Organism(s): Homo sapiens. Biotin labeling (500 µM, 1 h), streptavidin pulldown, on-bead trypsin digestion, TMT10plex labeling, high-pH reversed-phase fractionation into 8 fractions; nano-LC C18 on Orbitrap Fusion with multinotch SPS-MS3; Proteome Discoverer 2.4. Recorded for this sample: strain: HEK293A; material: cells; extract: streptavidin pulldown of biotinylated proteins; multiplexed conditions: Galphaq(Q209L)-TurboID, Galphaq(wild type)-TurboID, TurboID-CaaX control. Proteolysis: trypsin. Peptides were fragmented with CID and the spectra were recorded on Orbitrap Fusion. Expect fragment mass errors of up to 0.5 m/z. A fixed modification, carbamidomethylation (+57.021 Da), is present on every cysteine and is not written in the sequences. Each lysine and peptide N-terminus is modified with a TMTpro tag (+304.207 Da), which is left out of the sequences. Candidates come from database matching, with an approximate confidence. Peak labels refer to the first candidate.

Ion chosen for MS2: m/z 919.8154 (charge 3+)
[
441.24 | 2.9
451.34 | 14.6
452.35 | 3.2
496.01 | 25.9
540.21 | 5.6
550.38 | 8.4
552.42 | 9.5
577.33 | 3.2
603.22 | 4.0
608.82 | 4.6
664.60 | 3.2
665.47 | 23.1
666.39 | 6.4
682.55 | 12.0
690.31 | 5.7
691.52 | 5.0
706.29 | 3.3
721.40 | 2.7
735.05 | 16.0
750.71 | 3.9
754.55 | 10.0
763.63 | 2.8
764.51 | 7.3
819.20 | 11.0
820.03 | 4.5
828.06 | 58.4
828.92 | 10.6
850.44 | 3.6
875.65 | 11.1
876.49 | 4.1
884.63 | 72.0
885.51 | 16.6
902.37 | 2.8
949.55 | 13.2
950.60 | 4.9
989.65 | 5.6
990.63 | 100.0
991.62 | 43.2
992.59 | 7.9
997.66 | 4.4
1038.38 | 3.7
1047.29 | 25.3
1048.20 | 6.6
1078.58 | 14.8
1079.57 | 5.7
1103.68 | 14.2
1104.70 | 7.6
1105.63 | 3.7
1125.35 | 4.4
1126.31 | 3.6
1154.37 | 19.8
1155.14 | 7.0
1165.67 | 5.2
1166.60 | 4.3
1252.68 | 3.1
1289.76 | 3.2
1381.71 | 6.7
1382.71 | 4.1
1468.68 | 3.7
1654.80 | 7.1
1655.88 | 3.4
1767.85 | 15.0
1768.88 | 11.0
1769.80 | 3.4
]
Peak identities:
- 451.34: y1 +K
- 550.38: y2 +V
- 665.47: y3 +D
- 764.51: y4 +V
- 990.63: y6 +PE
- 496.01: y6²⁺
- 1103.68: y7 +L
- 552.42: y7²⁺
- 1289.76: y9 +GE
- 721.40: b4
- 850.44: b5 +E
- 949.55: b6 +V
- 1078.58: b7 +E
- 1165.67: b8 +S
- 1252.68: b9 +S
- 1381.71: b10 +E
- 1468.68: b11 +S
- 735.05: b11²⁺
- 1654.80: b13 +GE
- 828.06: b13²⁺
- 1767.85: b14 +L
- 884.63: b14²⁺
- 997.66: b16²⁺ +PE
- 1047.29: b17²⁺ +V
- 1154.37: b19²⁺ +DV
- 682.55: b10-H2O²⁺
- 754.55: b12-H2O²⁺
- 875.65: b14-H2O²⁺ or y5-H2O
- 452.35: y1+i
- 666.39: y3+i
- 950.60: b6+i
- 991.62: y6+i
- 1079.57: b7+i
- 1166.60: b8+i
- 1382.71: b10+i
- 1655.88: b13+i
- 1768.88: b14+i
Sequence: SLSEEVESSESGELPEVDVK
Confidence: near certain, 99%
PTMs: only the fixed ones | Chemical formula: C105[13C]14H195N23[15N]4O46 | Calculated mass: 2756.4101 Da | Matched intensity: 80% | Bonds covered: 14 of 19 | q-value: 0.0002 | Species: Homo sapiens | Neutral mass: 2756.424 Da | Residues whose order the peaks leave open: S1-E4, G12-E13, P15-E16